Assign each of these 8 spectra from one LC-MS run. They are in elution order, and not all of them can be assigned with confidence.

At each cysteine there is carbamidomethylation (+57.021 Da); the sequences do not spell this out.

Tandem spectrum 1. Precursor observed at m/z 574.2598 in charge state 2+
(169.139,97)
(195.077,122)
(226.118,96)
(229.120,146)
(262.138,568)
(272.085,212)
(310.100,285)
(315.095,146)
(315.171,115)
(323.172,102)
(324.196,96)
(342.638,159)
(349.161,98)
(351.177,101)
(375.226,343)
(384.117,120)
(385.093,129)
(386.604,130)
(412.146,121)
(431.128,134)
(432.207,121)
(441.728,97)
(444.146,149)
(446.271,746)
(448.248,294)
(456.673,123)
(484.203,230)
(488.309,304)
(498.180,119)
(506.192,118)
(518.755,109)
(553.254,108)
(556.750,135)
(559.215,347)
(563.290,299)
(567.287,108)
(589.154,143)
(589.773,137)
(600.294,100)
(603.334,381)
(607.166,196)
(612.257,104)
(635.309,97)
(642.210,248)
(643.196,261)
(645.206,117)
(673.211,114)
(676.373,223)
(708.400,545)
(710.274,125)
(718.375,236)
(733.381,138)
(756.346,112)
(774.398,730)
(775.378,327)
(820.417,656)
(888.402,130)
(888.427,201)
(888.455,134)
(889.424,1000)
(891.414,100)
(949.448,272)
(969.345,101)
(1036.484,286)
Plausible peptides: {"EEN[Deamidated]GNDLIDK": "90%", "EENGN[Deamidated]DLIDK": "10%"}
PTMs: deamidation on N3
Chemical formula: C46H74N12O22
Mass error: +0.9 ppm
Assignments (top candidate): 889.424 y8, 774.398 y7, 262.138 y2, 603.334 y5, 375.226 y3, 488.309 y4

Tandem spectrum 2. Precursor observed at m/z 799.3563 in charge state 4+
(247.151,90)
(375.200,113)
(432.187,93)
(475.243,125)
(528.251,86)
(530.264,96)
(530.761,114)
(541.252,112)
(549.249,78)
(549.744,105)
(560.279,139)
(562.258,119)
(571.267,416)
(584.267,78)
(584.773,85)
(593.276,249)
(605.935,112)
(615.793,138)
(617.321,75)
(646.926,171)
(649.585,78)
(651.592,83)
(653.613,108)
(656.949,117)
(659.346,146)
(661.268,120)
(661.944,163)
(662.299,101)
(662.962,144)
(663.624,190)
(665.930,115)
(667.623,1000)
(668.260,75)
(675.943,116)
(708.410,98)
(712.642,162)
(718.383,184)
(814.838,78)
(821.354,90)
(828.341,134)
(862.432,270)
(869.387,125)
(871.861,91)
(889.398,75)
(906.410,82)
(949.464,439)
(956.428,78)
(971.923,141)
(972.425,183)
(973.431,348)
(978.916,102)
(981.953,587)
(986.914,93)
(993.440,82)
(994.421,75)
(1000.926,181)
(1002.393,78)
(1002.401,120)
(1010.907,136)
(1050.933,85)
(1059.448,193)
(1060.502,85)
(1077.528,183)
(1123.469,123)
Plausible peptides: not identified

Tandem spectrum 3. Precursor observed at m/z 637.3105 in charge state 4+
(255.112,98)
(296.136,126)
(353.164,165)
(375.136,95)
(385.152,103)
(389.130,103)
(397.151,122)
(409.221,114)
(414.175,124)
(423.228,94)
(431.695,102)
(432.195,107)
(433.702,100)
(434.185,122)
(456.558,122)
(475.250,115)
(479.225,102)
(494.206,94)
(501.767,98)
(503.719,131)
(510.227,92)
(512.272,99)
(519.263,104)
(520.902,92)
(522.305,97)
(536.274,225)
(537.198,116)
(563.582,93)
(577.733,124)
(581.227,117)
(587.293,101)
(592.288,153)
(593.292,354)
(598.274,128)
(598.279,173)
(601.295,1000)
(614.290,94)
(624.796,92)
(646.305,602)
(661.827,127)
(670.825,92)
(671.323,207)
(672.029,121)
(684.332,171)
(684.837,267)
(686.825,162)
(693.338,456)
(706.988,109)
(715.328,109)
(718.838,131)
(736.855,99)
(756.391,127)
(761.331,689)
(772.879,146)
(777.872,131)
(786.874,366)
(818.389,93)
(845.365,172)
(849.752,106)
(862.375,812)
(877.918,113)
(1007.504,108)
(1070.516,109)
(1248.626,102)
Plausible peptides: {"GHTLIWHNQNPSWLTN[Deamidated]GNWNR": "98%"}
PTMs: deamidation on N16
Chemical formula: C114H160N36O32
Mass error: +5.1 ppm
Assignments: 601.295 b10++, 862.375 y7, 761.331 y6, 646.305 y5, 693.338 b12++, 684.837 b12-NH3++, 845.365 y7-NH3, 684.332 b12-H2O++, 592.288 b10-H2O++, 777.872 b13-NH3++, 296.136 b3, 475.250 y3, 409.221 b4, 1070.516 b9-NH3, 432.195 y7++ 13C, 431.695 y7++, 479.225 y8-H2O++, 522.305 b5, 423.228 b7++, 624.796 y10++

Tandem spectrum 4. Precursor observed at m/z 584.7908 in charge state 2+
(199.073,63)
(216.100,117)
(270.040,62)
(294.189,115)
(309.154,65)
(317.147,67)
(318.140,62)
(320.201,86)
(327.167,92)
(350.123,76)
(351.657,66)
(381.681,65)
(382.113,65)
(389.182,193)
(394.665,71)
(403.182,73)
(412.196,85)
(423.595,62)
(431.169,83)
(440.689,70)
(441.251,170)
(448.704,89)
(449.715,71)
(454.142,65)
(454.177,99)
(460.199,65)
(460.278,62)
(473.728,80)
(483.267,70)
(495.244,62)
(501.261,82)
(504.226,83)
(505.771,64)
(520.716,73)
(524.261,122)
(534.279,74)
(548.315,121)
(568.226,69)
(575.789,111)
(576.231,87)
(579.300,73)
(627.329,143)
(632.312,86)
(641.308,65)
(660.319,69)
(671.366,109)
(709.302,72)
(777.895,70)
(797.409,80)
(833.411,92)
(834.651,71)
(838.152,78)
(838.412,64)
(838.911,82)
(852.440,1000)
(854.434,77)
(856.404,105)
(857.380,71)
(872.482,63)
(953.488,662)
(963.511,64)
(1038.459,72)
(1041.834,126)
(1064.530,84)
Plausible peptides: {"SQTPQWFFK": "95%"}
PTMs: none
Chemical formula: C57H77N13O14
Mass error: -3.6 ppm
Assignments: 852.440 y6, 953.488 y7, 441.251 y3, 627.329 y4, 216.100 b2, 575.789 prec-H2O++, 327.167 QTP internal, 412.196 PQW internal, 1064.530 y8-NH3, 317.147 b3, 309.154 QTP-H2O internal, 199.073 b2-NH3

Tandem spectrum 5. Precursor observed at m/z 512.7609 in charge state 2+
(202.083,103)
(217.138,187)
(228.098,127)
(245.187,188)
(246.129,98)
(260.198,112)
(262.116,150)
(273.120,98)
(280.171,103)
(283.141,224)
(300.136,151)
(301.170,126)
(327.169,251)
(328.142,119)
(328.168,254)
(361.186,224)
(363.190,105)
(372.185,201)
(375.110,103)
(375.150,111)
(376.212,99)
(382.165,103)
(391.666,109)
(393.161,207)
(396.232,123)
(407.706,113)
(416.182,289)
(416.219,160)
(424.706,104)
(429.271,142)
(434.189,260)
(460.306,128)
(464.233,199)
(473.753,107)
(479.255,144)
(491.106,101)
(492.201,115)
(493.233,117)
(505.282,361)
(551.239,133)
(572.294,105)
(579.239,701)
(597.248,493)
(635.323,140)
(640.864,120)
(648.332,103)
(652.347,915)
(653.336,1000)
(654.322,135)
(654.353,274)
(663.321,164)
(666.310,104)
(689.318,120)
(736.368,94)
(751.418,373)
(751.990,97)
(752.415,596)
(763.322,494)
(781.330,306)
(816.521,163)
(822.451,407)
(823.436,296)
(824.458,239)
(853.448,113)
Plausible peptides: {"SNAVFNMIK selected as M+1": "55%", "SN[Deamidated]AVFNMIK": "20%", "SNAVFN[Deamidated]MIK": "5%"}
Assignments (top candidate): 652.347 y5, 752.415 y6 13C, 822.451 y7, 751.418 y6, 505.282 y4, 361.186 VFN internal, 393.161 FNM internal, 372.185 b4, 635.323 y5-NH3, 260.198 y2, 202.083 b2, 376.212 y6++, 273.120 b3

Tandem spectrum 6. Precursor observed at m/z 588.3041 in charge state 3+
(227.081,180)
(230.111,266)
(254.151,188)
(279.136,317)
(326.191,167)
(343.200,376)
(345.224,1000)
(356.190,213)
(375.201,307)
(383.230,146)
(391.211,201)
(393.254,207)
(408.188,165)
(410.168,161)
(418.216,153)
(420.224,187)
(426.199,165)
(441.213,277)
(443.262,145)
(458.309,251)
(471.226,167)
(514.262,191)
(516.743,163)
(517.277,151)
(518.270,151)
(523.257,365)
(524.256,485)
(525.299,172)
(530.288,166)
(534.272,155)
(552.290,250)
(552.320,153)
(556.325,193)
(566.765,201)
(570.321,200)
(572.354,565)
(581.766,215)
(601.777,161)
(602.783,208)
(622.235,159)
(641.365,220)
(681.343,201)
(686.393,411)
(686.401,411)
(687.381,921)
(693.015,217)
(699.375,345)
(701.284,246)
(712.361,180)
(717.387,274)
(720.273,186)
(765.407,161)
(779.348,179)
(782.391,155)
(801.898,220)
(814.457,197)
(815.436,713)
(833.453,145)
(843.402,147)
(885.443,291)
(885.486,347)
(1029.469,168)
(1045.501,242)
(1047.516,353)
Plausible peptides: {"AASILNFCAQNNIAVR selected as M+1": "75%", "AASILNFCAQN[Deamidated]NIAVR": "5%", "AASILNFCAQ[Deamidated]NNIAVR": "5%"}
Assignments (top candidate): 345.224 y3, 572.354 y5, 686.393 y6, 343.200 b4, 523.257 y9++, 885.486 y8, 699.375 b7-H2O, 375.201 LNF internal, 717.387 b7, 230.111 b3, 458.309 y4, 1045.501 y9, 801.898 y14-NH3++, 570.321 b6, 814.457 y7, 552.320 b6-H2O

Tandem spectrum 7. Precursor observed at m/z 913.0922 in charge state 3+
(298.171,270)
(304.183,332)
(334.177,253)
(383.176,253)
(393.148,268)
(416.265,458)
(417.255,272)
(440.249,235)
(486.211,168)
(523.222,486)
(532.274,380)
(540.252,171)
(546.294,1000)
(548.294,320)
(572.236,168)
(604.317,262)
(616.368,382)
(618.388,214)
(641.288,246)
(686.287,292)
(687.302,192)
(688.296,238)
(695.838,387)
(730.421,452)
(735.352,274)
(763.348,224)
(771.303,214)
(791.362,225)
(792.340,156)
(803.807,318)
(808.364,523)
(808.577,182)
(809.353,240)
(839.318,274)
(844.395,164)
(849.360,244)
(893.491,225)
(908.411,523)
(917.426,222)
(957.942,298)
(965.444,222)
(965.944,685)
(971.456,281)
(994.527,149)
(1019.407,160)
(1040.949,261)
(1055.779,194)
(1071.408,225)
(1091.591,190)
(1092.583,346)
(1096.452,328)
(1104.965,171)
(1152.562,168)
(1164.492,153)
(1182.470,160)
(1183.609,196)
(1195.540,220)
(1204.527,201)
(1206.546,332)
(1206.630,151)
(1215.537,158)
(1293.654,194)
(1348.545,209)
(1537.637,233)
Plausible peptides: {"IGTCVNYPFYNN[Deamidated]SDPTYNSILQR": "45%", "IGTCVNYPFYN[Deamidated]NSDPTYNSILQR": "40%"}
Assignments (top candidate): 546.294 y9++, 808.364 b7, 908.411 y15-NH3++, 416.265 y3, 730.421 y6, 695.838 y12-H2O++, 616.368 y5, 893.491 y7, 965.444 y16++, 1293.654 y11, 1091.591 y9, 1215.537 b10, 1206.630 y10, 994.527 y8

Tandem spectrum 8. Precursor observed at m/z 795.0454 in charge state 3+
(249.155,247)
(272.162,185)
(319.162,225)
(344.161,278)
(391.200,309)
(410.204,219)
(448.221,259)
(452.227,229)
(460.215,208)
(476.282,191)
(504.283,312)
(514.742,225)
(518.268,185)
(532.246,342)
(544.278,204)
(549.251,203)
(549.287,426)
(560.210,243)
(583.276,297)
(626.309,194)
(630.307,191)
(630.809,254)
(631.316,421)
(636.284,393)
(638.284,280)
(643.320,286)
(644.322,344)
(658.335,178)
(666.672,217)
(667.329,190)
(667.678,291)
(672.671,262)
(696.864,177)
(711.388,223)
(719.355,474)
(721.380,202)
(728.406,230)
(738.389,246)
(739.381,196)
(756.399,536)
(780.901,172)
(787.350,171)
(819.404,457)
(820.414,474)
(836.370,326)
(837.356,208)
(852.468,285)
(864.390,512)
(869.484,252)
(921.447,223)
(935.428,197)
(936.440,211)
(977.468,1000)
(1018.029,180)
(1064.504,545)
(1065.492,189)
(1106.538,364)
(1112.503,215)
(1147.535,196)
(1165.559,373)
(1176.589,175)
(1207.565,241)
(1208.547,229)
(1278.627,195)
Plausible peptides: {"YINIGCDVQITELDISTEN[Deamidated]GK": "95%"}
PTMs: deamidation on N19
Chemical formula: C101H163N25O39S
Mass error: -4.9 ppm
Assignments: 977.468 y9, 864.390 y8, 636.284 y6, 1106.538 y10, 836.370 b7, 504.283 b4, 391.200 b3, 249.155 a2, 1207.565 y11, 319.162 y3, 936.440 b8 13C, 544.278 b5-NH3, 549.251 y5, 935.428 b8, 1176.589 b10

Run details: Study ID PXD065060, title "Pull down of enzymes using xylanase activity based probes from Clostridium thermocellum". The sample was taken from Acetivibrio thermocellus DSM 2360. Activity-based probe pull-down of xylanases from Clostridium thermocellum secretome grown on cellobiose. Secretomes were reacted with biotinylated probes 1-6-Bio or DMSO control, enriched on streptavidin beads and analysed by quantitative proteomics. Sample details: strain: DSM 2360; material: secretome; medium: MTC medium with cellobiose. Proteins were proteolysed with trypsin. Instrument = timsTOF HT.